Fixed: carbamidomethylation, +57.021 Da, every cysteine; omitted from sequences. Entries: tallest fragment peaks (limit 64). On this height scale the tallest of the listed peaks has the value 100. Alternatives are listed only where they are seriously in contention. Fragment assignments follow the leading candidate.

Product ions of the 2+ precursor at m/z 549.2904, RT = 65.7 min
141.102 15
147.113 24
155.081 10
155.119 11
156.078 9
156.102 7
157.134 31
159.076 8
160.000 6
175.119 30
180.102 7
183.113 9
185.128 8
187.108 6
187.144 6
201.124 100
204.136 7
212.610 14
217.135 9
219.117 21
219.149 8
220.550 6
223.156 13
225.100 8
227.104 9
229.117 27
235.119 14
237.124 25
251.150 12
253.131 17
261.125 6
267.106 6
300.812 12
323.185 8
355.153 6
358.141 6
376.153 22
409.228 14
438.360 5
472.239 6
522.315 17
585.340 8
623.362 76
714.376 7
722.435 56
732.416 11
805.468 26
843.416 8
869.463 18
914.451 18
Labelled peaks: 156.078 y1 +H, 253.131 y2 +P, 409.228 y3 +R, 522.315 y4 +I, 623.362 y5 +T, 722.435 y6 +V, 869.463 y7 +M(+15.99), 229.117 b2 +DI, 376.153 b3 +M(+15.99), 235.119 y2-H2O, 805.468 y7-CH4SO, 358.141 b3-H2O, 201.124 a2, 261.125 IM(+15.99) internal
Proposed peptide: DIM(+15.99)VTIRPH (99%)
Molecular formula: C47H80N14O14S; Monoisotopic mass: 1096.5699 Da; Precursor mass error: -3.3 ppm; Cleavages seen: 7 of 8; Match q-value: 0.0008; Source protein: Electrogenic aspartate/glutamate antiporter SLC25A13, mitochondrial (Slc25a13, F1LZW6); Protein positions: 185-193; Neutral mass: 1096.566 Da

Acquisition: Biological source: Rattus norvegicus. Sample details: strain: Sprague-Dawley; material: liver; treatment: disulfiram; dose: 100 mg/kg body weight; medium: standard diet; time: 12 weeks. Enzyme used for proteolysis: trypsin. Which instrument and fragmentation? Q Exactive and HCD.